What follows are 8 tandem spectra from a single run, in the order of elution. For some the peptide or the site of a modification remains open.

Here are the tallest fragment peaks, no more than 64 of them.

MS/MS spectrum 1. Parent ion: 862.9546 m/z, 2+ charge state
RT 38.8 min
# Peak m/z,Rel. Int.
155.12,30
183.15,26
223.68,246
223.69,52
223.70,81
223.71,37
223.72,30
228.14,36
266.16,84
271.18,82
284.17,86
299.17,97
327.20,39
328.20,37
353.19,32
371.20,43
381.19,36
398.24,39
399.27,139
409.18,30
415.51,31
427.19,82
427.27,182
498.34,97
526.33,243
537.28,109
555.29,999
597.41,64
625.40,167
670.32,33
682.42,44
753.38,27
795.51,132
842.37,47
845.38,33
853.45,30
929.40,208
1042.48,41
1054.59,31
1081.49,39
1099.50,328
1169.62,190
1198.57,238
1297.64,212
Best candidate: KAGAVVVGISGDDPSSHK picked at isotope +1 - secure, 99%
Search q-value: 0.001
Organism: Cajanus cajan
Residues the ladder does not order: K1-A4, G11-D12, P14-S15, H17-K18
Identified fragments: 228.14 int GAV, 266.16 y2-H2O, 284.17 y2, 299.17 int AGAV, 327.20 int GAVV, 328.20 b4, 353.19 y3-H2O, 371.20 y3, 399.27 a5, 409.18 int PSSH, 427.27 b5, 498.34 a6, 526.33 b6, 537.28 y5-H2O, 555.29 y5, 597.41 a7, 625.40 b7, 670.32 y6, 682.42 b8, 795.51 b9, 842.37 y8, 853.45 prec-H2O++, 929.40 y9, 1042.48 y10, 1054.59 b12, 1081.49 y11-H2O, 1099.50 y11, 1169.62 b13, 1198.57 y12, 1297.64 y13

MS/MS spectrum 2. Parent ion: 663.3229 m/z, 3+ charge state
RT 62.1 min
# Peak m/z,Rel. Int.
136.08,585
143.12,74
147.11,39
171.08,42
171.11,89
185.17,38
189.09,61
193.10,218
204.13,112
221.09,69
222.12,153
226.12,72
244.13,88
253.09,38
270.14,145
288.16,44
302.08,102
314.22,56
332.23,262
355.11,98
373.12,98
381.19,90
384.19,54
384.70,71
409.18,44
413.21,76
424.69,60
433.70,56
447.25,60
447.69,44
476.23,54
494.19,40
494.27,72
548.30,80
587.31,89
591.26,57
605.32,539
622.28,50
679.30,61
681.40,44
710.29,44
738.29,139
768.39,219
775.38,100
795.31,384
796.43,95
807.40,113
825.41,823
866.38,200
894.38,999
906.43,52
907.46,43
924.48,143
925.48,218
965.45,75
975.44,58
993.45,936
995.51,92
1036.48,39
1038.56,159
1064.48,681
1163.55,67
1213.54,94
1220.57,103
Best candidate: C(+39.99)GTALDHGVVAVGYGTDKGK - favoured, 70%; alternatively something else - outside chance, 30%
Identified fragments: 136.08 imm. Y, 143.12 int VA-CO, 147.11 y1, 171.11 int VA, 193.10 int GY-CO, 204.13 y2, 221.09 int GY, 244.13 int DK, 253.09 int DH, 302.08 b3, 314.22 y3-H2O, 332.23 y3, 355.11 b4-H2O, 373.12 b4, 384.70 y7++, 409.18 int DHGV, 413.21 y8++, 447.25 y4, 447.69 b9++, 548.30 y5, 587.31 y6-H2O, 605.32 y6, 710.29 a7, 738.29 b7, 768.39 y7, 795.31 b8, 807.40 y8-H2O, 825.41 y8, 866.38 a9, 894.38 b9, 907.46 y9-NH3, 924.48 y9, 965.45 a10, 975.44 b10-H2O, 993.45 b10, 995.51 y10, 1036.48 a11, 1064.48 b11, 1163.55 b12, 1220.57 b13

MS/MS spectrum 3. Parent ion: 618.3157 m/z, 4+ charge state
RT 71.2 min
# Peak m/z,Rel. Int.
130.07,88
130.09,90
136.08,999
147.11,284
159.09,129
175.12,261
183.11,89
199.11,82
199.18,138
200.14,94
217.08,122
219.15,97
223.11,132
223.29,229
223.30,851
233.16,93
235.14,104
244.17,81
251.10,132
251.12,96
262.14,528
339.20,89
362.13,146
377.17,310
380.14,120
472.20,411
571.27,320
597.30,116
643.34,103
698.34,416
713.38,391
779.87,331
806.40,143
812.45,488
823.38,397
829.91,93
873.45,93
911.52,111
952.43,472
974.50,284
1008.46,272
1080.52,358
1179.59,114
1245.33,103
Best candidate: LKPTSADVVYSEVKEGEFIDDK picked at isotope +1 - secure, 99%
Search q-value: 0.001
Organism: Cajanus cajan
Residues the ladder does not order: L1-D7, S11-E12, G16-I19
Identified fragments: 130.09 y1-NH3, 136.08 imm. Y, 147.11 y1, 199.11 int PT, 217.08 int SE, 223.11 int YS-CO, 251.10 int YS, 262.14 y2, 362.13 int YSE-H2O, 377.17 y3, 380.14 int YSE, 472.20 int PTSAD, 571.27 int PTSADV, 698.34 y12++, 713.38 b7, 779.87 y13++, 812.45 b8, 823.38 y7, 911.52 b9, 952.43 y8, 1080.52 y9, 1179.59 y10

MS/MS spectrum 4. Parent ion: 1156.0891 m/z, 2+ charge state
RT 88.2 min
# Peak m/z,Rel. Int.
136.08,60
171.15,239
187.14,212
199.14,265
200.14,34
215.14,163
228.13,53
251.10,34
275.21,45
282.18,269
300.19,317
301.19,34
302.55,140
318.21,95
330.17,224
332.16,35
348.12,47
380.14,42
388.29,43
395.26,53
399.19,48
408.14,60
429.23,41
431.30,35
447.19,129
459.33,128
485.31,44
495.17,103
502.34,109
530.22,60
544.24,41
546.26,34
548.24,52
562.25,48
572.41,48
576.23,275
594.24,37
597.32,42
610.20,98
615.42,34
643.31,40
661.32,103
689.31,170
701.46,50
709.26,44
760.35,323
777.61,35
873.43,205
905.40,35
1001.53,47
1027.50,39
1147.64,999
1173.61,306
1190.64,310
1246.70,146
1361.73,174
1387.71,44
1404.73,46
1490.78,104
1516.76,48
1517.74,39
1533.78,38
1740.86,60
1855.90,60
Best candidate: no peptide assigned

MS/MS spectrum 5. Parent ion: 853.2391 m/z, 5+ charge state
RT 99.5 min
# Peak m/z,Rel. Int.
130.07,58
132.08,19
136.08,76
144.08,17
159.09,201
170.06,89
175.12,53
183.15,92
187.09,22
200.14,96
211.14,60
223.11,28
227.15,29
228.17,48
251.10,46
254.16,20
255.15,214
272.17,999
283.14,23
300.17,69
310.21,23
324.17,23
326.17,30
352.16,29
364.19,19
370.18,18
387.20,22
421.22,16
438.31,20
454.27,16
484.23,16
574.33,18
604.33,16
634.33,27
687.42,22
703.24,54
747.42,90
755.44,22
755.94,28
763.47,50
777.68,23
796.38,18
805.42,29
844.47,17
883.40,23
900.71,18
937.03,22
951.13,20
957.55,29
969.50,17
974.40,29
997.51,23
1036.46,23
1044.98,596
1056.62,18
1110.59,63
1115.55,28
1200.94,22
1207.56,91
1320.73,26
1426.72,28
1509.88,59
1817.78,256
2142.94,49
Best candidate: WLSYIPSHVGGVLPIVKPLDPPERPVEYFPENSC(+57.02)DPR picked at isotope +2 - probable, 90%
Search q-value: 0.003
Organism: Cajanus cajan
Residues the ladder does not order: W1-L2, Y4-L13, P14-K17, P18-D20, P21-E23, R24-F29, P30-D35
Identified fragments: 136.08 imm. Y, 159.09 imm. W, 175.12 y1, 183.15 int IP-CO, 211.14 int IP, 223.11 int SY-CO, 228.17 int VK, 251.10 int SY, 254.16 y2-H2O, 272.17 y2, 300.17 b2, 310.21 int VLP, 326.17 int PLD, 364.19 int LSY, 370.18 y3-NH3, 387.20 b3, 421.22 int PSHV, 438.31 int PIVK, 454.27 int KPLD, 703.24 int PENSC(+57.02)D, 883.40 y14++, 951.13 y24+++, 974.40 y8, 1036.46 y17-NH3++, 1044.98 y17++, 1207.56 y20++

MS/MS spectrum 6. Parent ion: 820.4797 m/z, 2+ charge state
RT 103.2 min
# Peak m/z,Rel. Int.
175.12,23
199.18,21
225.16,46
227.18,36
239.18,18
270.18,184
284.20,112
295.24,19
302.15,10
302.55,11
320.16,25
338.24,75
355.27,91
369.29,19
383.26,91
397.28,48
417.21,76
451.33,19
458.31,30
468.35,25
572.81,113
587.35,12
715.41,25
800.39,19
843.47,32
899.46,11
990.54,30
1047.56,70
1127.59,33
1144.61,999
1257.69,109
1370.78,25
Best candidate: VGLLLPGFQQE(+14.02)LVGR - uncertain, 60%; alternatively VGLLLPGFQQELVGR(+14.02) - outside chance, 15%; alternatively something else - outside chance, 25%
Identified fragments (top candidate): 175.12 y1, 199.18 int LL-CO, 227.18 int LL, 270.18 b3, 284.20 int GLL, 302.15 int PGF, 355.27 a4, 383.26 b4, 397.28 int GLLL, 572.81 y10++, 587.35 y5, 715.41 y6, 843.47 y7, 990.54 y8, 1047.56 y9, 1127.59 y10-NH3, 1144.61 y10, 1257.69 y11, 1370.78 y12

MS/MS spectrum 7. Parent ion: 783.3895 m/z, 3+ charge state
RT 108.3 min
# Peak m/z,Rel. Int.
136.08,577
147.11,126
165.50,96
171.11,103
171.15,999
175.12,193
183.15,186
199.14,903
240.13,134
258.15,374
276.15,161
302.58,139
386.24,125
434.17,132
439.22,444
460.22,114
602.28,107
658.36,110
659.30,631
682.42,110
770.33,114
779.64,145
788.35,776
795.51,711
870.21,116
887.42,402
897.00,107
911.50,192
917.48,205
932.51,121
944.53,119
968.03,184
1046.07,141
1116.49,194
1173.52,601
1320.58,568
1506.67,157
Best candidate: unidentified

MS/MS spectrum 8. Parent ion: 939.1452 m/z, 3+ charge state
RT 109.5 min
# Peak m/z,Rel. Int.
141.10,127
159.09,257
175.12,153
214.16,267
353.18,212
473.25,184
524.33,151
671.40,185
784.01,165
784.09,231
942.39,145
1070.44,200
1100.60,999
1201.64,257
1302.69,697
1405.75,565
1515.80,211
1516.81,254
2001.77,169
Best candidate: QIQEC(+57.02)NWQIVNVTTPANFFHVLR picked at isotope +1 - probable, 90%
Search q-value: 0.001
Organism: Cajanus cajan
Residues the ladder does not order: Q1-V10, N11-V12, P15-F18, H20-L22
Identified fragments: 159.09 imm. W, 175.12 y1, 214.16 a2, 353.18 b3-NH3, 524.33 y4, 671.40 y5, 1070.44 b8-NH3, 1100.60 y9, 1201.64 y10, 1302.69 y11, 1515.80 y13, 1516.81 y13 13C

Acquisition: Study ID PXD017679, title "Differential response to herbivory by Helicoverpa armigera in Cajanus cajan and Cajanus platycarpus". Sample origin: Cajanus cajan. Sample details: material: leaf. Protein digestion was performed with trypsin. Mass spectrometer used: Q Exactive HF.